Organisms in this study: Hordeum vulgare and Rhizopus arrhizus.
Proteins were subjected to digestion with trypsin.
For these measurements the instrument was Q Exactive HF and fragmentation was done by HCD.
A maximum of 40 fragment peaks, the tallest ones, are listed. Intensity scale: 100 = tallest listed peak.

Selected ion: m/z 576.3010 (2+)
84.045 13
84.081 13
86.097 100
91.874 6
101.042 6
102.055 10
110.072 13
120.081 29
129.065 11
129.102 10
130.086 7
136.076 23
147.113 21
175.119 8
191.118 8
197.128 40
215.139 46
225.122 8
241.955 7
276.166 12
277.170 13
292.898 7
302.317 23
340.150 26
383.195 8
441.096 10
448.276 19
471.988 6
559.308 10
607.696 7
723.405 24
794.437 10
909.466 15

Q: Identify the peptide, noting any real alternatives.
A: EIDAFQTSLK
Certainty: near certain, 99%

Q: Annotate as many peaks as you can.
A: 84.045 is immonium E-H2O, 84.081 is immonium K-NH3, 86.097 is immonium L/I, 102.055 is a(1), 120.081 is immonium F, 129.102 is y(1)-H2O, 130.086 is y(1)-NH3, 147.113 is y(1), 215.139 is a(2), 225.122 is b(2)-H2O, 340.150 is b(3)-H2O, 448.276 is y(4), 559.308 is y(5)-NH3, 723.405 is y(6), 794.437 is y(7), 909.466 is y(8)

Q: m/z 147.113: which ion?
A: Assignment for m/z 147.113: y(1), i.e. the last residue (K), charge 1+.

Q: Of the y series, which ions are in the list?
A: y1, y4, y6, y7 and y8.

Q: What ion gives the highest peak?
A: The m/z 86.097 peak is immonium L/I, meaning the immonium ion of leucine or isoleucine.

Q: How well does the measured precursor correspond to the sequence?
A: The computed m/z is 576.3008; the error is therefore +0.4 ppm.